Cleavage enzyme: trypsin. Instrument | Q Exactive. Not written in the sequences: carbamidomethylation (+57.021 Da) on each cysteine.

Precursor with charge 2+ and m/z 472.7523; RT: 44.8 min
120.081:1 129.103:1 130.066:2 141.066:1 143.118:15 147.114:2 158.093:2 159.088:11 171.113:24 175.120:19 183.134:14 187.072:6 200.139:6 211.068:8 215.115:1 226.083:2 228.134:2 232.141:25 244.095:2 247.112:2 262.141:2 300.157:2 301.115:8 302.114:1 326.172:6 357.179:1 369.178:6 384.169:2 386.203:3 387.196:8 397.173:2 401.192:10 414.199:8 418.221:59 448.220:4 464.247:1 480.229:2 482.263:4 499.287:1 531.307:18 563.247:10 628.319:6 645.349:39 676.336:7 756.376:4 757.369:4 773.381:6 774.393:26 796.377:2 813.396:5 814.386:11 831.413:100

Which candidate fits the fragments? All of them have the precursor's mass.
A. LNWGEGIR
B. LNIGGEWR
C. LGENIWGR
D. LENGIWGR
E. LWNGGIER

LGENIWGR, candidate C.

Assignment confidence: confident, 99%
Peak assignments:
y1 175.120
y2 232.141
y3 418.221
y4 531.307
y5 645.349
y6 774.393
y7 831.413
b2 171.113
b3 300.157
b4 414.199
y1-NH3 158.093
y2-NH3 215.115
y3-NH3 401.192
y5-NH3 628.319
y6-H2O 756.376
y6-NH3 757.369
y7-H2O 813.396
y7-NH3 814.386
b4-NH3 397.173
a2 143.118
a4 386.203
int GE 187.072
int NI-CO 200.139
int EN-H2O 226.083
int NI 228.134
int EN 244.095
int GEN 301.115
int ENI 357.179